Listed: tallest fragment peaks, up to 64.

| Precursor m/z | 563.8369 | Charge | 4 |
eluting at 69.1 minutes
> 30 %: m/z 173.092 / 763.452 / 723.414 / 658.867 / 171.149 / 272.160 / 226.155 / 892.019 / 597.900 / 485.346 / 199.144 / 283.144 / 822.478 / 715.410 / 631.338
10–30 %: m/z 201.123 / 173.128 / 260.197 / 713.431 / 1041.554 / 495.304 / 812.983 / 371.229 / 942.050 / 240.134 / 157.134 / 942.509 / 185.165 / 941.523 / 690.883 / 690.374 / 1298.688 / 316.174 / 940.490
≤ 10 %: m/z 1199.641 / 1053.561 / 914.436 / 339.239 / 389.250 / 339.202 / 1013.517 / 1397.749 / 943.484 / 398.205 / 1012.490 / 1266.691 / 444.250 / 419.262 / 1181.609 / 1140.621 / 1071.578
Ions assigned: 260.20 = y2 +LK | 485.35 = y4 +PK | 597.90 = y10^2 | 763.45 = y13^2 +TDD | 812.98 = y14^2 +V | 892.02 = y16^2 +GT | 173.09 = b2 +TA | 272.16 = b3 +V | 371.23 = b4 +V | 339.24 = internal PKL
Plausible peptides:
#1 TAVVVGTVTDDVRILEVPKLK	good, 90%
Calculated mass: 2251.3151 Da | Mass error: +1.5 ppm | Protein: Large ribosomal subunit protein eL18 (Rpl18, P35980) | Position in protein: 79-99 | Taxon: Mus musculus | Measured neutral mass: 2251.318 Da

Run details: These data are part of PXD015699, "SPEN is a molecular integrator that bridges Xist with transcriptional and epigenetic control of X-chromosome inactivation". The origin of the sample is Mus musculus. The sample: material: nuclear extract; extract: GFP-trap immunoprecipitate. Enzymatic digestion was performed using trypsin. How were the spectra acquired? On Q Exactive HF-X, using HCD.